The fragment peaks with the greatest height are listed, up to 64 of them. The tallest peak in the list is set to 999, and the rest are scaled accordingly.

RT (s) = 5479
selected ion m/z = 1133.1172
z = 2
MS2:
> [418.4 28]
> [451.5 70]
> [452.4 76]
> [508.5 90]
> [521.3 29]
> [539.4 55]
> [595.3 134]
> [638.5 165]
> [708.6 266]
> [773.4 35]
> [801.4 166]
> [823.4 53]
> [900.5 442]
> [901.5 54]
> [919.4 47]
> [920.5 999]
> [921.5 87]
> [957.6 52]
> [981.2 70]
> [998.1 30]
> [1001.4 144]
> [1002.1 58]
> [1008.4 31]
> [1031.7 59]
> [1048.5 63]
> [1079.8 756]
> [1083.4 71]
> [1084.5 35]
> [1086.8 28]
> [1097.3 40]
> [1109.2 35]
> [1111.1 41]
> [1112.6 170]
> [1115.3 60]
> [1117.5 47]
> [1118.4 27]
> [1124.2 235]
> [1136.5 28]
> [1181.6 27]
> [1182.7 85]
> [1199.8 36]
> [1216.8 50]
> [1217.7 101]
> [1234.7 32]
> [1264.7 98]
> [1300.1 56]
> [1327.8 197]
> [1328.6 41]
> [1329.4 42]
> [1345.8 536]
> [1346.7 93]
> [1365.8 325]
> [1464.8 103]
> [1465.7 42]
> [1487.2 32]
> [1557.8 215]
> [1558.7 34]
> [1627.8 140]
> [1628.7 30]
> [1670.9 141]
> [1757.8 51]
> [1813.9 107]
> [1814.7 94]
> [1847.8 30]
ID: [+304.2071]-FSVYVTESQPDLSGK[+304.2071] [99%]
PTMs: a TMTpro tag on the N-terminus and a TMTpro tag on K15 | Calculated mass: 2264.2186 Da | Intensity explained: 75% | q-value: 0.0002 | Observed mass: 2264.220 Da | Order not shown by the fragments: E7-S8
Assigned peaks: 451.5 [y1], 452.4 [b1], 508.5 [y2], 521.3 [b2-H2O], 539.4 [b2], 595.3 [y3], 638.5 [b3], 708.6 [y4], 773.4 [a4], 801.4 [b4], 823.4 [y5], 900.5 [b5], 901.5 [b5 13C], 920.5 [y6], 921.5 [y6 13C], 1001.4 [b6], 1031.7 [y7-NH3], 1048.5 [y7], 1112.6 [b7-H2O], 1124.2 [prec-H2O++], 1217.7 [b8], 1264.7 [y9], 1327.8 [b9-H2O], 1345.8 [b9], 1346.7 [b9 13C], 1365.8 [y10], 1464.8 [y11], 1465.7 [y11 13C], 1557.8 [b11], 1558.7 [b11 13C], 1627.8 [y12], 1628.7 [y12 13C], 1670.9 [b12], 1757.8 [b13], 1813.9 [y14], 1814.7 [y14 13C]

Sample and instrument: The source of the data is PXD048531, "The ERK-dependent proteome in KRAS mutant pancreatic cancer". Biological source: Homo sapiens. Conditions of this sample: material: cultured cells; health: pancreatic ductal adenocarcinoma (KRAS mutant); extract: total peptides (global proteome); multiplexed conditions: SCH772984 1 uM vs vehicle (DMSO), 1 h and 24 h; fraction: 8. Enzyme used for proteolysis: trypsin. The peptide ions were fragmented by CID; the mass spectrometer was Orbitrap Fusion Lumos. The fragment scans are low resolution (about ±0.5 m/z).